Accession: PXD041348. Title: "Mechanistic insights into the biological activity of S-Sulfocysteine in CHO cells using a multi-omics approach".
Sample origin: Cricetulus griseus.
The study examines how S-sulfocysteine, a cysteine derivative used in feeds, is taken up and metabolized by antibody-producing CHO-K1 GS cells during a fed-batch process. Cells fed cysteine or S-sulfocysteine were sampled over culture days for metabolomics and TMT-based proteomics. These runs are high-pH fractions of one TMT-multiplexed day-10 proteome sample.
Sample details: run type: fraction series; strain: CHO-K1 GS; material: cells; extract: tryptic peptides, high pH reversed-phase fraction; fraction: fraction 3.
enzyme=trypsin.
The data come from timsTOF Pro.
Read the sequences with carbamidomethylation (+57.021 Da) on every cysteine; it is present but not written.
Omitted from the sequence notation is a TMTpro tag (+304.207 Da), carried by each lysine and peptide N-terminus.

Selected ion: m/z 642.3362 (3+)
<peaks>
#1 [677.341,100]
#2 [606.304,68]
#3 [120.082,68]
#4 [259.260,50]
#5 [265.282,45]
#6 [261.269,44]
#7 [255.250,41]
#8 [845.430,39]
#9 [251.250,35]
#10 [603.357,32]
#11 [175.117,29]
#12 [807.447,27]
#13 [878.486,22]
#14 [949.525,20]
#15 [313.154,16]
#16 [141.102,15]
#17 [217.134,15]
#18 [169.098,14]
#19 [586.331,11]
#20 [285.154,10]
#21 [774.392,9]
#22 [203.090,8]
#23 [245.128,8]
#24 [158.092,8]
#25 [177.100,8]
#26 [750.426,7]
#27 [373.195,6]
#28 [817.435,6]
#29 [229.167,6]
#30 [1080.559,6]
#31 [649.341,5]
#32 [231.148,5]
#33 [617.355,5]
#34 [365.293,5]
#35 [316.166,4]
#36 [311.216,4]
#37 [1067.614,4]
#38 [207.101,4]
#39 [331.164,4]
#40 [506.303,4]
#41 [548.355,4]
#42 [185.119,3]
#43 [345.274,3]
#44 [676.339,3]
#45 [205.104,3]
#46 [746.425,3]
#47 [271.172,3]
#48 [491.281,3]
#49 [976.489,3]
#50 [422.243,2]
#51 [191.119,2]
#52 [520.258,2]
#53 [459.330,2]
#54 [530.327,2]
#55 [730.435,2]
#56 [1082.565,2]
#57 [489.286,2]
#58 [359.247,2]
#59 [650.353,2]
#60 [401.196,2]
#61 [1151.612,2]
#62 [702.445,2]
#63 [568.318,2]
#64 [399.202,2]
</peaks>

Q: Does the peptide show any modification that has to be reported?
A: No.

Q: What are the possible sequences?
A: ADDAPAMAAGFPFALR (99%)

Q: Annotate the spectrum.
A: 677.341 = b4, 606.304 = b3, 120.082 = imm F, 845.430 = b6, 603.357 = y5, 175.117 = y1, 807.447 = y7, 878.486 = y8, 949.525 = y9, 141.102 = int(AP-28), 217.134 = int(FP-28), 169.098 = int(AP), 586.331 = y5-17, 774.392 = b5, 245.128 = int(FP), 158.092 = y1-17, 750.426 = y6, 817.435 = a6, 1080.559 = y10, 649.341 = a4, 316.166 = int(PFA), 506.303 = y4, 271.172 = y2-17, 491.281 = b2, 976.489 = b7, 489.286 = y4-17, 359.247 = y3, 1151.612 = y11

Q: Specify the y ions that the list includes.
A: y1, y3, y4, y5, y6, y7, y8, y9, y10 and y11.

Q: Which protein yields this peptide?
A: CCAAT/enhancer-binding protein (A0A8C2LE83), residues 150 to 165.